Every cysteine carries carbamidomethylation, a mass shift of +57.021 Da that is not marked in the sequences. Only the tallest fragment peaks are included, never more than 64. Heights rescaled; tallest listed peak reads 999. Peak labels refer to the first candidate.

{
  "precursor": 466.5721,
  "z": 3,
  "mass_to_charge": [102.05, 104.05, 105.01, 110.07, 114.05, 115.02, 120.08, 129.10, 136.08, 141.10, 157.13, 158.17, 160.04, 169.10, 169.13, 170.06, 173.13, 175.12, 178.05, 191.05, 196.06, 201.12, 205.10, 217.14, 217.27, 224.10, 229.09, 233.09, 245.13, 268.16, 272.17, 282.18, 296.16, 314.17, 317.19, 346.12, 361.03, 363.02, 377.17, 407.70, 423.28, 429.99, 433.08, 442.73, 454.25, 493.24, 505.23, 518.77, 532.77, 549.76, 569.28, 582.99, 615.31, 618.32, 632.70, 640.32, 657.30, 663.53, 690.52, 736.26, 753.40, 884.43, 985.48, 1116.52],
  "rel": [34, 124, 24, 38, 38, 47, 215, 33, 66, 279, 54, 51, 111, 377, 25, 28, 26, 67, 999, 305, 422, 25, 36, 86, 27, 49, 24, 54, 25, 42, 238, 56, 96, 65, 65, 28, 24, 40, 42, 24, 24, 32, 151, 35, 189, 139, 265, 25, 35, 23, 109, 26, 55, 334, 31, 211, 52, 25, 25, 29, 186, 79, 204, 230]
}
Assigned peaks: 104.05 (M immonium); 110.07 (H immonium); 141.10 (a2); 169.10 (b2); 175.12 (y1); 282.18 (b3); 317.19 (y3); 442.73 (y8(2+)); 454.25 (y4); 493.24 (y9(2+)); 549.76 (y10-H2O(2+)); 569.28 (y5); 615.31 (y11(2+)); 640.32 (y6); 753.40 (y7); 884.43 (y8); 985.48 (y9); 1116.52 (y10)
Proposed peptides: {"PAIMTMLADHAAR": 0.99}
PTMs: none; Formula: C59H100N18O17S2; Theoretical neutral mass: 1396.6955 Da; Precursor error: -0.8 ppm; Share of listed intensity explained: 36%; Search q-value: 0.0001; Protein match: Exportin-1 (XPO1, O14980); Protein positions: 2-14; Protein's organism: Homo sapiens; Neutral mass: 1396.694 Da; Residues the ladder does not order: P1-A2

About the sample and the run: The sample analysed here came from Homo sapiens. The proteins had been digested by trypsin. Mass spectrometer: Q Exactive. Fragment m/z values are singly charged equivalents where a charge could be assigned, and as recorded otherwise.